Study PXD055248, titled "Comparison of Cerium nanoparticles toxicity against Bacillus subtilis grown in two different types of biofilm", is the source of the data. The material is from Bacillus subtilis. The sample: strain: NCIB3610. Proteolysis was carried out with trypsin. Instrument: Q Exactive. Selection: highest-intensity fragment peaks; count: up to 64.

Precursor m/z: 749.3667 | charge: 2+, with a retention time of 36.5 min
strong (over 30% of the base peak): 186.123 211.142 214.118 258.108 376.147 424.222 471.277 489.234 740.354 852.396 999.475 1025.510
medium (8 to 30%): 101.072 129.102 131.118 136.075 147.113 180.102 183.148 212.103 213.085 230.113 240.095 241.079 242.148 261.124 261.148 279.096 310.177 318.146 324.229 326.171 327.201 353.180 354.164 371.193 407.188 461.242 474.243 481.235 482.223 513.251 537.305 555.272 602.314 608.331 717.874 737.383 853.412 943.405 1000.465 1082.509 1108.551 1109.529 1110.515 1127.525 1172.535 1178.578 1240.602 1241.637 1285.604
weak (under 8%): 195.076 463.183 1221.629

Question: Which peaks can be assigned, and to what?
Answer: y1 +K (147.113), y2 +Y (310.177), y3 +N (424.222), y4 +I (537.305), y5 +A (608.331), y6 +E (737.383), y7 +D (852.396), y8 +F (999.475), y9 +Q (1127.525), y10 +L (1240.602), b2 +QE (258.108), b3 +L (371.193), y1-H2O (129.102), y3-NH3 (407.188), y9-H2O (1109.529), y9-NH3 (1110.515), y9-H2O++ (555.272), b2-H2O (240.095), b2-NH3 (241.079), b3-H2O (353.180), b3-NH3 (354.164), b4-H2O (481.235), b4-NH3 (482.223), b8-H2O (943.405), a1 (101.072), a2 (230.113), precursor-H2O++ (740.354), int(LQ) (242.148), int(FDEA) (463.183), Imm-Y (136.075)

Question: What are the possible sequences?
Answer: QELQFDEAINYK, probability 99%

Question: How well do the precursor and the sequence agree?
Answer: Theoretical m/z = 749.3646, thus error = +2.8 ppm.

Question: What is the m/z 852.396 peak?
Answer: m/z 852.396 = y7; the last 7 residues (DEAINYK), charge 1+.

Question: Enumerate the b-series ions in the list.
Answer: b2 and b3.